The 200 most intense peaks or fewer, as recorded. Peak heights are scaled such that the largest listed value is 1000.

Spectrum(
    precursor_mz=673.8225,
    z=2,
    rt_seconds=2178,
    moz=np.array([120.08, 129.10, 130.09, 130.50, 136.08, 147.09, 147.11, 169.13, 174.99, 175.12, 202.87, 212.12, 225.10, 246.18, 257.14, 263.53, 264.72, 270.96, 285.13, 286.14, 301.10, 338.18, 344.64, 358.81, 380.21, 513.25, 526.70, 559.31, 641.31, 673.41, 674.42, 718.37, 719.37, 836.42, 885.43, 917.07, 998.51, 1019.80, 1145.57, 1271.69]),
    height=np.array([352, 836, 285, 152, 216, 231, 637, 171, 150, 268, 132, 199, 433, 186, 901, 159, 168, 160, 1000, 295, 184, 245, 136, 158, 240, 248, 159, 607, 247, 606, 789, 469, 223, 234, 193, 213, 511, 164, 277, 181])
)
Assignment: HFLDQM[Oxidation]PDTVK
Chance of being right: 0.99
Mods: oxidation on M6 | Formula: C59H91N15O19S | Calculated mass: 1345.6336 Da | Residues whose order the peaks leave open: H1-F2, L3-D4, P7-T9
Peaks accounted for:
- 147.11: y(1)
- 246.18: y(2)
- 559.31: y(5)
- 285.13: b(2)
- 513.25: b(4)
- 641.31: b(5)
- 129.10: y(1)-H2O
- 130.09: y(1)-NH3
- 380.21: b(3)-H2O
- 257.14: a(2)
- 120.08: F immonium
- 286.14: b(2) isotope

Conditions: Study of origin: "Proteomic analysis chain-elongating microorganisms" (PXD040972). Recorded for this sample: organism: Clostridium kluyveri-dominated enrichment culture; material: cell pellet; medium: mineral medium. Proteins were subjected to digestion with trypsin. Acquired on Q Exactive with HCD.